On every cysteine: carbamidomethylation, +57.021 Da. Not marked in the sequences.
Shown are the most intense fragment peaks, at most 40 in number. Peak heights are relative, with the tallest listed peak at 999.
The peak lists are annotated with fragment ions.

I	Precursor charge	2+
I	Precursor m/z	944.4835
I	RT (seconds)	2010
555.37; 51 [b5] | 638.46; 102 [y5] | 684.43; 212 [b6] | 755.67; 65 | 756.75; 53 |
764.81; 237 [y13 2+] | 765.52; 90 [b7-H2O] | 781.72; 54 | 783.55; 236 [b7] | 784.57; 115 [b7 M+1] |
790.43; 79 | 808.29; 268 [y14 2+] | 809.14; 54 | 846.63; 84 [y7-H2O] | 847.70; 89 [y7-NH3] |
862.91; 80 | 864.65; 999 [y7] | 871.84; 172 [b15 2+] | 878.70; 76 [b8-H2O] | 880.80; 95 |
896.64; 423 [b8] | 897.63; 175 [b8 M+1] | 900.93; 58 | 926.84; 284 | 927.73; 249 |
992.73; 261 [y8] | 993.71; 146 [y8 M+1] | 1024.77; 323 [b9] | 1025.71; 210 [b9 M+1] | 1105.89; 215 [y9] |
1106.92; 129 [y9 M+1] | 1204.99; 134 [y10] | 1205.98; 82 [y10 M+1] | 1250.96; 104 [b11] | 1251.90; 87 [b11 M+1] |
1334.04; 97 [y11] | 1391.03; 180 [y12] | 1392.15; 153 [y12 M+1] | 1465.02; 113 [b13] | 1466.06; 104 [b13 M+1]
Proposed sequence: SWSHGEVLKPETINYK (confidence 0.99)
Modified residues: none | Calculated monoisotopic mass: 1886.9527 Da | Precursor error: -0.1 ppm | Bonds covered: 11 of 15 | From protein: DNA-directed RNA polymerase subunit beta' (rpoC, Q6MRX5)

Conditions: The study covers Mycoplasmoides genitalium G37 and Mycoplasma mycoides subsp. capri str. GM12. The study tests whether the surface protein hexosylation system, which uses hexoses cleaved from exogenous oligosaccharides, is conserved in minimal-genome mycoplasmas, including the synthetic minimal bacterium JCVI-Syn3A. Membrane-enriched proteins were digested and analysed by LC-MS/MS to find hexosylated peptides and sites. Stationary-phase cells grown in SP4 with maltose, PBS-washed, osmotically lysed, membranes pelleted at 36,000 x g; Rapigest, reduction/alkylation, trypsin/Lys-C digest, C18 cleanup; nanoLC C18 on Orbitrap Velos Pro, top-18 CID DDA. Recorded for this sample: strain: JCVI-Syn3A; material: membrane-enriched cell fraction; genotype: synthetic minimal genome; medium: SP4 medium with 3 mg/mL maltose; time: stationary phase; extract: trypsin/Lys-C digest, C18 cleanup. The proteins had been digested by trypsin. For these measurements the instrument was LTQ Orbitrap Velos Pro. Fragment masses are of low resolution, good to about 0.5 m/z.